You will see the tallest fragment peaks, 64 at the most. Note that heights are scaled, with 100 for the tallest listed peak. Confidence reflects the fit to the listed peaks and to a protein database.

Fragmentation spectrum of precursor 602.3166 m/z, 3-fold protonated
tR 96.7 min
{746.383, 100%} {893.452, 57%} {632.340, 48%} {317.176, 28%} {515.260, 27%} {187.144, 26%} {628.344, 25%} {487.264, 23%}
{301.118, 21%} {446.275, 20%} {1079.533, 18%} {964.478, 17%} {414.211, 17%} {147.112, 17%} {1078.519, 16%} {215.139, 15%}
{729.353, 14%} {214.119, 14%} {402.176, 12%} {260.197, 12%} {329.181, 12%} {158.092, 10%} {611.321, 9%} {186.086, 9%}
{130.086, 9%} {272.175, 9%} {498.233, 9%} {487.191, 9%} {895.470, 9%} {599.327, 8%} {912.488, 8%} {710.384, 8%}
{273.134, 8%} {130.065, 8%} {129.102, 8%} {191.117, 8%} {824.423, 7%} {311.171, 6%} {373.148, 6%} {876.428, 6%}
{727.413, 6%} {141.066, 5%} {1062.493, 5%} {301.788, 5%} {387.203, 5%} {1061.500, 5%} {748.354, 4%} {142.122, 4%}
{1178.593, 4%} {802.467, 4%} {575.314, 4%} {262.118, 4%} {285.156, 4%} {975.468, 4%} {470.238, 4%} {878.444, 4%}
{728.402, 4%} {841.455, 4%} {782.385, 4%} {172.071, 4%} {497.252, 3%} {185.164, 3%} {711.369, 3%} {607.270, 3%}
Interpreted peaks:
y6+	746.383
y7+	893.452
y5+	632.340
b4+	515.260
a2+	187.144
b5+	628.344
a4+	487.264
y3+	446.275
y8+	964.478
NWL internal	414.211
y1+	147.112
y9+	1078.519
b2+	215.139
y6-NH3+	729.353
VN internal	214.119
TNW internal	402.176
y2+	260.197
b3+	329.181
NA-CO internal	158.092
b5-NH3+	611.321
NA internal	186.086
y1-NH3+	130.086
b4-NH3+	498.233
NGEW internal	487.191
b8-NH3+	895.470
b8+	912.488
b6-NH3+	710.384
y1-H2O+	129.102
b7-NH3+	824.423
b3-H2O+	311.171
GEW internal	373.148
y7-NH3+	876.428
b6+	727.413
y9-NH3+	1061.500
y4+	575.314
FN internal	262.118
VNA internal	285.156
b7+	841.455
NG internal	172.071
b4-H2O+	497.252
Leading candidate: LTNWLVNAFNGEWLK, confident, 99%
Modified residues: none; Chemical formula: C86H125N21O22; Precursor mass error: -1.6 ppm; Intensity explained: 78%; Source protein: Probable dipeptidyl-aminopeptidase B (SMACR_05958, A0A8S8ZUQ2); Residues: 893-907; Precursor neutral mass: 1803.928 Da

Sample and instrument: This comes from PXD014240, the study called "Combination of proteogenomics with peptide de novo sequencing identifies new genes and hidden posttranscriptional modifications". The specimen is from Sordaria macrospora. Conditions of this sample: strain: R19027 (wild type); genotype: wild type; genome: PRJNA391581; material: mycelium; time: 7 days; medium: BMM liquid medium; method: trypsin digestion, pH 8. Peptides were generated by digestion with trypsin.